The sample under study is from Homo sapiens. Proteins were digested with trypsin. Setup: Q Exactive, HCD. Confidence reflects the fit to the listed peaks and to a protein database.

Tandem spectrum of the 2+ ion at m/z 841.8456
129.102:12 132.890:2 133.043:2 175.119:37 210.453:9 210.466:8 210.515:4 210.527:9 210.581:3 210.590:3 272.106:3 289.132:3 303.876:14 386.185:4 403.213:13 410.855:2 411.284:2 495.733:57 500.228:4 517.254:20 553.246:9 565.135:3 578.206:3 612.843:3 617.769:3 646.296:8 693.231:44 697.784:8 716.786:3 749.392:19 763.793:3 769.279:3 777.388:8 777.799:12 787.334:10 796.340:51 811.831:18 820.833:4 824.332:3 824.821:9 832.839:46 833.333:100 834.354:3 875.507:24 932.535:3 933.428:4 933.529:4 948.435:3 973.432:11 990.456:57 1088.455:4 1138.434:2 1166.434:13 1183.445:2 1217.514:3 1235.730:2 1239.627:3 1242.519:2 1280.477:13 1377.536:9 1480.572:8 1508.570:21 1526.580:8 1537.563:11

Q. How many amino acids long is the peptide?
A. The peptide has 13 residues.

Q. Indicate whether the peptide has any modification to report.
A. Yes, it carries carbamidomethylation on C2 and carbamidomethylation on C3.

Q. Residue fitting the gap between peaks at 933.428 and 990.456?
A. The gap amounts to 57.028; the matching residue is glycine (G) at residue mass 57.021.

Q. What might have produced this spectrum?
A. {"KC(cam)C(cam)EDGMRENPMR": "very strong"}

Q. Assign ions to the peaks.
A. 133.043 = Imm-C(cam), 175.119 = y1, 272.106 = b2-NH3, 289.132 = b2, 386.185 = y3-NH3, 403.213 = y3, 495.733 = y8 2+, 500.228 = y4-NH3, 517.254 = y4, 553.246 = y9 2+, 565.135 = int C(cam)C(cam)ED, 578.206 = b4, 617.769 = y10 2+, 646.296 = y5, 693.231 = b5, 697.784 = y11 2+, 769.279 = y12-NH3 2+, 777.799 = y12 2+, 832.839 = parent-H2O 2+, 833.333 = parent-NH3 2+, 933.428 = y7, 973.432 = y8-NH3, 990.456 = y8, 1088.455 = y9-NH3, 1138.434 = a9, 1166.434 = b9, 1280.477 = b10, 1377.536 = b11, 1480.572 = a12, 1508.570 = b12, 1537.563 = y12-NH3

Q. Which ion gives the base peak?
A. m/z 833.333 corresponds to parent-NH3 2+, i.e. the whole peptide after loss of ammonia.

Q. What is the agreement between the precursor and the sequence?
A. Against the calculated m/z of 841.8469, the error is -1.6 ppm.

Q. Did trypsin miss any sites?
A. The sequence shows 2: after K1 and R8.